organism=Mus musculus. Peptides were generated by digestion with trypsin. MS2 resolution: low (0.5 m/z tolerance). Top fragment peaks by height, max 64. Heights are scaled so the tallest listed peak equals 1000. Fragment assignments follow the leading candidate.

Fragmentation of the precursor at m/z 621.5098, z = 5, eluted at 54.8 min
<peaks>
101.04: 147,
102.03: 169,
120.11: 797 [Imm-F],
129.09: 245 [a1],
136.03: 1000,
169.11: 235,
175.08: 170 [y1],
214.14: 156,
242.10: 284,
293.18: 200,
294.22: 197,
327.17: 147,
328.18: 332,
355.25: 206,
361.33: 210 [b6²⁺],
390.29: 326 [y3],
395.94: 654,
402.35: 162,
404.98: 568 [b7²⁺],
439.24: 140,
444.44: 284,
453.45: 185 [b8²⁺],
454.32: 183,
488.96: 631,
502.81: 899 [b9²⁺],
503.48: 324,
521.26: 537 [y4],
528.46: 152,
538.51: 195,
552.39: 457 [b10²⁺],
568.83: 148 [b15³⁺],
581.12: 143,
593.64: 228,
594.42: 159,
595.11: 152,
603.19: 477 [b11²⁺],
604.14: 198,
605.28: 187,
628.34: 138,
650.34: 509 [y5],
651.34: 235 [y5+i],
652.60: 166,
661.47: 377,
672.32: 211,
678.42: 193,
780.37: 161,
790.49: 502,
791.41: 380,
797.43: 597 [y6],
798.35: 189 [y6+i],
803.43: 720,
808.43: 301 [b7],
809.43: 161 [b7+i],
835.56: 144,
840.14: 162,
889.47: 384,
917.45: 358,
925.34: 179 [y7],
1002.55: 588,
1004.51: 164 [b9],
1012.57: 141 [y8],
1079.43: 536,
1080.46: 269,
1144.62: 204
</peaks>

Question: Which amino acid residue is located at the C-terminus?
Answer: That is arginine (R).

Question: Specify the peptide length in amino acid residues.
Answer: The peptide is 26 residues long.

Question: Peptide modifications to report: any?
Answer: Yes. Modification(s): carbamidomethylation on C13.

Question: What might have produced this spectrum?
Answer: RELHGQSPVVTPC[+57.0215]NKQFLSQFEMQSR
Confidence: confident

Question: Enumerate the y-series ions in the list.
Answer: y1, y3, y4, y5, y6, y7 and y8.

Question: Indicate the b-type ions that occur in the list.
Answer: b6, b7, b8, b9, b10, b11 and b15.

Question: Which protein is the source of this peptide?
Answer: Cleavage and polyadenylation specificity factor subunit 6 (Cpsf6, Q6NVF9), residues 147 to 172.